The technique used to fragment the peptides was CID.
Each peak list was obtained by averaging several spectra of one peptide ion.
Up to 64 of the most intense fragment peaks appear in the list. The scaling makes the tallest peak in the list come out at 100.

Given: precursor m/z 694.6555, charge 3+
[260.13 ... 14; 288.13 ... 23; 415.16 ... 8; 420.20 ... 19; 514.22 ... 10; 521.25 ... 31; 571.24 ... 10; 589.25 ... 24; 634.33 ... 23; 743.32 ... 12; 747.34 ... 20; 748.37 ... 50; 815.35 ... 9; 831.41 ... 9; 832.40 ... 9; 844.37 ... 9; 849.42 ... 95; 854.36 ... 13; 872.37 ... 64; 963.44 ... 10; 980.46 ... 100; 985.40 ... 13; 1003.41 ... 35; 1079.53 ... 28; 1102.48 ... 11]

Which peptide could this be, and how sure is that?
TWVDSPGEMVMTNLTTGDK (99%)

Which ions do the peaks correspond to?
420.20 -> y4, 521.25 -> y5 +T, 634.33 -> y6 +L, 748.37 -> y7 +N, 849.42 -> y8 +T, 980.46 -> y9 +M, 1079.53 -> y10 +V, 747.34 -> y14 2+, 288.13 -> b2 +TW, 589.25 -> b5 +VDS, 743.32 -> b7 +PG, 872.37 -> b8 +E, 1003.41 -> b9 +M, 1102.48 -> b10 +V, 831.41 -> y8-H2O, 832.40 -> y8-NH3, 963.44 -> y9-NH3, 571.24 -> b5-H2O, 854.36 -> b8-H2O, 985.40 -> b9-H2O, 260.13 -> a2, 844.37 -> a8, 415.16 -> PGEM internal, 514.22 -> PGEMV internal

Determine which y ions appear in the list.
y4, y5, y6, y7, y8, y9, y10 and y14.

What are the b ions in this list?
b2, b5, b7, b8, b9 and b10.

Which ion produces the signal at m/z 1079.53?
Peak m/z 1079.53 -> y10: the last 10 residues (VMTNLTTGDK), charge 1+.